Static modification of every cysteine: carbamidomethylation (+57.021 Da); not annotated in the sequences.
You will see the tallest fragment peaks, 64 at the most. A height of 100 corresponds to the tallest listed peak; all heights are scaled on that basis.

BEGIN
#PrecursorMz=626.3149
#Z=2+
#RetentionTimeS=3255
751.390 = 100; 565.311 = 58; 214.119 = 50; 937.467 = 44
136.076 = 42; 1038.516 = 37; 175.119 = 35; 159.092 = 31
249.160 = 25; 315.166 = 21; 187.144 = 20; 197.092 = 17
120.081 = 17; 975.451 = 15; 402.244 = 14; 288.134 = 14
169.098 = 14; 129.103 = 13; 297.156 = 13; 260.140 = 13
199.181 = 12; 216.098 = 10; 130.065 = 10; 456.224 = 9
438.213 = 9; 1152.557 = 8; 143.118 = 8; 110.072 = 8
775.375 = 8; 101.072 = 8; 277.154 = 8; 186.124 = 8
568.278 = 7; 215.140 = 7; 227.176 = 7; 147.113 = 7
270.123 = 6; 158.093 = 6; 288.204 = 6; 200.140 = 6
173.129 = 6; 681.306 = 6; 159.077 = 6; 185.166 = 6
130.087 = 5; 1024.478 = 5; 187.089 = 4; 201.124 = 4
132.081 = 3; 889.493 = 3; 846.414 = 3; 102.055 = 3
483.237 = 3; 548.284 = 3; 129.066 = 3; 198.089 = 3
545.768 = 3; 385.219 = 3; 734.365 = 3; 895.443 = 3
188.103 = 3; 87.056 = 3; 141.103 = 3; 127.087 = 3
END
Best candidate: VNTWWYNIR, probability 0.99
Modified residues: none | Calculated mass: 1250.6196 Da | Precursor mass error: -3.5 ppm | Explained intensity: 66% | Bond coverage: 8 of 8 | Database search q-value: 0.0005 | Precursor neutral mass: 1250.615 Da | Stretches of unproven order: none
Peak labels: 175.119 y1, 288.204 y2, 402.244 y3, 565.311 y4, 751.390 y5, 937.467 y6, 1038.516 y7, 1152.557 y8, 214.119 b2, 315.166 b3, 158.093 y1-NH3, 385.219 y3-NH3, 548.284 y4-NH3, 734.365 y5-NH3, 197.092 b2-NH3, 297.156 b3-H2O, 483.237 b4-H2O, 186.124 a2, 188.103 internal-NT-CO, 198.089 internal-NT-H2O, 216.098 internal-NT, 260.140 internal-TW-CO, 270.123 internal-TW-H2O, 288.134 internal-TW, 87.056 imm N, 136.076 imm Y, 159.092 imm W

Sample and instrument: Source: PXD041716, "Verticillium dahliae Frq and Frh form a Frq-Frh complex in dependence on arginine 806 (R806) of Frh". The specimen is from Verticillium dahliae JR2. Experimental condition: strain: JR2; material: mycelium; medium: simulated xylem medium (liquid); time: 2 days. Digestion protease: trypsin. Instrument used: Q Exactive HF. Fragmentation used: HCD.